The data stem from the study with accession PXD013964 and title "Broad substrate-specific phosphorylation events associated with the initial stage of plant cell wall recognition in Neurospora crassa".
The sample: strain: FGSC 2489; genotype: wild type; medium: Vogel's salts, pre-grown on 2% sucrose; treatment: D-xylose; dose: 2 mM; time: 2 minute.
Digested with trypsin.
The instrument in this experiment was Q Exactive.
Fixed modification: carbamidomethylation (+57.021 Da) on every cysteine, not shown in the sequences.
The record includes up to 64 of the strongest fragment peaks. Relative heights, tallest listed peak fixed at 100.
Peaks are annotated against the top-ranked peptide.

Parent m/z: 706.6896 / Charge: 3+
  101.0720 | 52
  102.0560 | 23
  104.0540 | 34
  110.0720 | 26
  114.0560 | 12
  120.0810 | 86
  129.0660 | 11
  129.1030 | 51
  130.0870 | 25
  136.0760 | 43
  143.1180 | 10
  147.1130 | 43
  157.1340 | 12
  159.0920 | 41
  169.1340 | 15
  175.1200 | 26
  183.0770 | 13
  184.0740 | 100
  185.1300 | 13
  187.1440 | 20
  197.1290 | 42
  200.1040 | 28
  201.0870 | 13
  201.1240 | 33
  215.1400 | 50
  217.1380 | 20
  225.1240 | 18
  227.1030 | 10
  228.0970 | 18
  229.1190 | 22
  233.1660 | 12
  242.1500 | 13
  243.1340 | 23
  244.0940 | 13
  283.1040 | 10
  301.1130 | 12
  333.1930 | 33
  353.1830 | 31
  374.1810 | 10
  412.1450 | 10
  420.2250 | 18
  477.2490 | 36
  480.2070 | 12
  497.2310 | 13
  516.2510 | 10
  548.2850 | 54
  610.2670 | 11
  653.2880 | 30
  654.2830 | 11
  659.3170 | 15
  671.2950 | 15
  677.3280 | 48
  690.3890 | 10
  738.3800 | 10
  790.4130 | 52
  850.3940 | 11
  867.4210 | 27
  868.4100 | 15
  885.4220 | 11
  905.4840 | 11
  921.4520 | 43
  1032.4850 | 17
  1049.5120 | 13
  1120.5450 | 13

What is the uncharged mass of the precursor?
The m/z less the proton mass (1.00728), all multiplied by 3, is 2117.047 Da.

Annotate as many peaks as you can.
y1 at 147.1130, y2 at 333.1930, y3 at 420.2250, y4 at 477.2490, y5 at 548.2850, y6 at 677.3280, y7 at 790.4130, y8 at 921.4520, y9 at 1049.5120, y10 at 1120.5450, b2 at 243.1340, b6 at 671.2950, y1-H2O at 129.1030, y1-NH3 at 130.0870, y6-H2O at 659.3170, y9-NH3 at 1032.4850, y9-H2O++ at 516.2510, b2-H2O at 225.1240, b3-H2O at 353.1830, b6-H2O at 653.2880, b8-H2O at 867.4210, b8-NH3 at 868.4100, a1 at 102.0560, a2 at 215.1400, int. AG at 129.0660, int. LA-CO at 157.1340, int. EA-H2O at 183.0770, int. LA at 185.1300, int. AQ at 200.1040, int. EA at 201.0870, int. LQ at 242.1500, int. NE at 244.0940, int. GNE-H2O at 283.1040, int. GNE at 301.1130, immonium Q at 101.0720, immonium M at 104.0540, immonium W at 159.0920

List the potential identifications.
#1 ELQGNELTLAQMLEAGSWK | confident

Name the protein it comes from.
DUF1688-domain-containing protein (NCU01240, V5IMX0), residues 497 to 515.